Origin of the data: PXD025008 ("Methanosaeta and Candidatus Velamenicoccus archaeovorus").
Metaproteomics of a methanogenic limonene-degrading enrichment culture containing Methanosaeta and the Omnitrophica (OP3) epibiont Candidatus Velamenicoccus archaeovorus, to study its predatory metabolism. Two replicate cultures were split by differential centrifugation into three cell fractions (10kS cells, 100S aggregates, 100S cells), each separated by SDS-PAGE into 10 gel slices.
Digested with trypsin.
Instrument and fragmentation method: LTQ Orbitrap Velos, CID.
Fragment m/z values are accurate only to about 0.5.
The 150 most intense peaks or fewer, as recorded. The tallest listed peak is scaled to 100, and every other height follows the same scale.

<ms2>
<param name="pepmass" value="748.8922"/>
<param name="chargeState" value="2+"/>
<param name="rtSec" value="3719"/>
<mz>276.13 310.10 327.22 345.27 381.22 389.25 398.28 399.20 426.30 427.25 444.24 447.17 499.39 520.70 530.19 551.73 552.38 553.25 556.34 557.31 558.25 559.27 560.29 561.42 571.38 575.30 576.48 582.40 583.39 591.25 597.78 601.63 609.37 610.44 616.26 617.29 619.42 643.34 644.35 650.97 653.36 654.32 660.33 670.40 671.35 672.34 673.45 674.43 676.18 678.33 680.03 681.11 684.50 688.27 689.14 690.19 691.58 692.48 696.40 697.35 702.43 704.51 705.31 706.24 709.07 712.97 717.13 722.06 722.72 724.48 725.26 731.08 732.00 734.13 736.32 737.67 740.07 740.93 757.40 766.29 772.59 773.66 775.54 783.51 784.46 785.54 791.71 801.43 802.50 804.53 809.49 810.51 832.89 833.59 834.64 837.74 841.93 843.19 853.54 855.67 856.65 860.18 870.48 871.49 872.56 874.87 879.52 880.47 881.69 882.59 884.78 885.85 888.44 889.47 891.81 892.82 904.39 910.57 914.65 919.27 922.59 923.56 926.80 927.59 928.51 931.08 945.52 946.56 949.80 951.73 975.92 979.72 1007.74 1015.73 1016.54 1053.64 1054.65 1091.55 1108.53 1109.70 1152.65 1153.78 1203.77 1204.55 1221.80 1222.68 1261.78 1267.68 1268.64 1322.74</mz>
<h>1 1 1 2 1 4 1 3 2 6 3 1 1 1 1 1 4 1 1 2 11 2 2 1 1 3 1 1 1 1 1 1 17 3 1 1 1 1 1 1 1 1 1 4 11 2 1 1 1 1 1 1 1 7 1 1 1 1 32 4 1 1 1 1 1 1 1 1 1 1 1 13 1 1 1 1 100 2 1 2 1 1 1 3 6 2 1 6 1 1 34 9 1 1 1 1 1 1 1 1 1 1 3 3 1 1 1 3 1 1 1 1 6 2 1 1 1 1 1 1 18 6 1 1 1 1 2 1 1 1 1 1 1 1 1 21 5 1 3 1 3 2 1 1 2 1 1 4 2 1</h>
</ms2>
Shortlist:
1. QTDVMIISGYLTR	99%
Molecular formula: C65H109N17O21S
Precursor error: -0.4 ppm
Share of listed intensity explained: 77%
Backbone bonds with an ion: 9 of 12
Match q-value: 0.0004
Precursor neutral mass: 1495.770 Da
Order not fixed by the main ion series: Q1-T2, L11-R13
Fragment annotation:
740.07: parent-18^2
809.49: y(7)
696.40: y(6)
1053.64: y(9)
922.59: y(8)
609.37: y(5)
671.35: b(6)-17
558.25: b(5)-17
810.51: y(7) isotope
688.27: b(6)
888.44: b(8)
784.46: b(7)-17
923.56: y(8) isotope
427.25: b(4)-17
801.43: b(7)
1054.65: y(9) isotope
670.40: b(6)-18
697.35: y(6) isotope
552.38: y(4)
389.25: y(3)
1267.68: y(11)
871.49: b(8)-17
783.51: b(7)-18
575.30: b(5)
610.44: y(5) isotope
444.24: b(4)
870.48: b(8)-18
1108.53: b(10)
1152.65: y(10)
945.52: b(9)
1268.64: y(11) isotope
426.30: b(4)-18
557.31: b(5)-18
672.34: b(6)-17 isotope
889.47: b(8) isotope
785.54: b(7)-17 isotope
559.27: b(5)-17 isotope
1153.78: y(10) isotope
689.14: b(6) isotope
802.50: b(7) isotope
553.25: y(4) isotope
946.56: b(9) isotope
872.56: b(8)-17 isotope
1109.70: b(10) isotope
576.48: b(5) isotope